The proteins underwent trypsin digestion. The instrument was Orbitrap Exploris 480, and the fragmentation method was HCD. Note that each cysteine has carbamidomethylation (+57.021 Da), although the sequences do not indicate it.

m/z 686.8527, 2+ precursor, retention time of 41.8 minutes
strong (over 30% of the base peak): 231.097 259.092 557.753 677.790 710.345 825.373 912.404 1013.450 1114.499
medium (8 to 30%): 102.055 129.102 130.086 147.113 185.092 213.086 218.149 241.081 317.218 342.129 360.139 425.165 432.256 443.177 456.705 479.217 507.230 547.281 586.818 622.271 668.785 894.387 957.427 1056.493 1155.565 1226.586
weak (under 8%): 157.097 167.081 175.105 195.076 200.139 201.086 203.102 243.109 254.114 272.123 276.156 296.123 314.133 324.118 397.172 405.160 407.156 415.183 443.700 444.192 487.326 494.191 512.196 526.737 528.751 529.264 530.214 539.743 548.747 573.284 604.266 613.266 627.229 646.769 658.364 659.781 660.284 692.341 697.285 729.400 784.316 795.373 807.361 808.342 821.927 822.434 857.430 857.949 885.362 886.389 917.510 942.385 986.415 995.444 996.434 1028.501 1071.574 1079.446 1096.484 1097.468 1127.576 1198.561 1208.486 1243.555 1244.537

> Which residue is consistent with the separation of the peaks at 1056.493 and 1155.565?
The two peaks differ by 99.072; this matches valine (V), residue mass 99.068.

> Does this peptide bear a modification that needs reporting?
No reportable modification.

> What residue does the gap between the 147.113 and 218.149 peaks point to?
Gap 71.036: alanine (A), residue mass 71.037.

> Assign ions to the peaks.
102.055	imm. E
129.102	y1-H2O
130.086	y1-NH3
147.113	y1
200.139	y2-H2O
201.086	b2
218.149	y2
254.114	b3-H2O
272.123	b3
317.218	y3
443.700	b8²⁺
479.217	b9²⁺
487.326	y5
528.751	b10²⁺
586.818	y11²⁺
886.389	b8
957.427	b9
1028.501	a10
1056.493	b10
1127.576	a11
1155.565	b11

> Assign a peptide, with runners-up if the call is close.
* AEAREEAEAVVAK, 90%

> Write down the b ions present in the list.
b2, b3, b8, b9, b10 and b11.

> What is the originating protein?
Universal stress protein (RL0401, Q1MMB0, Rhizobium johnstonii), residues 67 to 79; the same sequence is also encoded elsewhere (other genes: 2).